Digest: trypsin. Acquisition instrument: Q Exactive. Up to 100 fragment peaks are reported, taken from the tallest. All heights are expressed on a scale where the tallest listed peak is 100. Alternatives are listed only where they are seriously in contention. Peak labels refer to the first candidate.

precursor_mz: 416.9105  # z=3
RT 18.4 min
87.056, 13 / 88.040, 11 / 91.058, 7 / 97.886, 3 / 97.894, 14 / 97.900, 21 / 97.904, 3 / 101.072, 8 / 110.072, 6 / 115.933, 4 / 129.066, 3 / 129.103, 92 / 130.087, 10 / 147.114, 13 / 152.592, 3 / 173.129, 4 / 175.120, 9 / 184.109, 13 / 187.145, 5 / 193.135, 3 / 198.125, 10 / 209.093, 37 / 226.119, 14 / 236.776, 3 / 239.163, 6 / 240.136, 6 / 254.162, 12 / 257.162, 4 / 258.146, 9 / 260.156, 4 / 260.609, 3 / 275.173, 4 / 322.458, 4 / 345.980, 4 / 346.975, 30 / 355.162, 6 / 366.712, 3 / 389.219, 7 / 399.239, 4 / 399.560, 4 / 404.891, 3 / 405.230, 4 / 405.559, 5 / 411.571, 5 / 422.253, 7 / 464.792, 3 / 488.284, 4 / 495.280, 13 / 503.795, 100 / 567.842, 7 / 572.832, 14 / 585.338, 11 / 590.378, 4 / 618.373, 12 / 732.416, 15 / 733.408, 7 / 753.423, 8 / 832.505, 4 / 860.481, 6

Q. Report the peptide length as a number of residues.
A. Residue count: 11.

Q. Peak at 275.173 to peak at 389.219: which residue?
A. The residue mass of asparagine (N) is 114.043, which matches the gap of 114.046.

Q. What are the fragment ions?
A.
| m/z | ion |
|---|---|
| 147.114 | y1 |
| 275.173 | y2 |
| 389.219 | y3 |
| 488.284 | y4 |
| 585.338 | y5 |
| 753.423 | y7 |
| 503.795 | y9^2 |
| 567.842 | y10^2 |
| 129.103 | y1-H2O |
| 130.087 | y1-NH3 |
| 257.162 | y2-H2O |
| 258.146 | y2-NH3 |
| 495.280 | y9-NH3^2 |
| 226.119 | b2-NH3 |
| 422.253 | b8-NH3^2 |
| 87.056 | a1 |
| 618.373 | PRPAPV internal |
| 101.072 | immonium Q |

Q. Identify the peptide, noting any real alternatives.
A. NKPRPAPVNQK (prob. 0.99)

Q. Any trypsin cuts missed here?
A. No, none.

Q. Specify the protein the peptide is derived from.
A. Nuclear transport factor 2 (NTF2, Q9FME2), residues 250 to 260 (not unique: other genes encoding it, 2).

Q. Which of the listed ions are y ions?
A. y1, y2, y3, y4, y5, y7, y9 and y10.